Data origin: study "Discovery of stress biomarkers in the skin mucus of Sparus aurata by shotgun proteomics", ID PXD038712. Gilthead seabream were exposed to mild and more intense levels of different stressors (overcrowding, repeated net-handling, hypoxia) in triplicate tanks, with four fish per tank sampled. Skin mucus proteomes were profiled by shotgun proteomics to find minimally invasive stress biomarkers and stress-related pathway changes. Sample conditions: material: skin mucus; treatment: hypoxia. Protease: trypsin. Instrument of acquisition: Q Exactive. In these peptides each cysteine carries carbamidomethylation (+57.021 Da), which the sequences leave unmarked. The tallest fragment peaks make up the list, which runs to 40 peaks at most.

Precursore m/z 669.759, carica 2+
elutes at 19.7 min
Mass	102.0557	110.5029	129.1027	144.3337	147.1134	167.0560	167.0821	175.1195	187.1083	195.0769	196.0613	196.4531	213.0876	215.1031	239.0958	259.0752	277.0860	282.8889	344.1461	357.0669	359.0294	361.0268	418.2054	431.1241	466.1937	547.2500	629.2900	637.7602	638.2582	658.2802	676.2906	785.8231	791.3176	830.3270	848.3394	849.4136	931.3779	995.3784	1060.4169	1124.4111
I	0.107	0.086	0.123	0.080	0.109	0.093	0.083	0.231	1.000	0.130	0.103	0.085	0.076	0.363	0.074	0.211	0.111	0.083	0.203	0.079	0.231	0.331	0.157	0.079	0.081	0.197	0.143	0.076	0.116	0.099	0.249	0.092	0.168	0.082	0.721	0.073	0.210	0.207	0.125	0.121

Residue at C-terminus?
Arginine (R)

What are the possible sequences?
DVEM[+15.9949]GDEEQDR - almost certain

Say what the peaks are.
102.0557: immonium E, 175.1195: y1, 187.1083: a2, 215.1031: b2, 259.0752: int EM[+15.9949]-H2O, 277.0860: int EM[+15.9949], 344.1461: b3, 418.2054: y3, 547.2500: y4, 637.7602: prec-CH4SO^2, 638.2582: prec-CH4SO^2+i, 658.2802: y5-H2O, 676.2906: y5, 791.3176: y6, 830.3270: y7-H2O, 848.3394: y7, 931.3779: y8-CH4SO, 995.3784: y8, 1060.4169: y9-CH4SO, 1124.4111: y9

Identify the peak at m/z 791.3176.
What appears at m/z 791.3176 is y6, namely the last 6 residues (DEEQDR), charge 1+.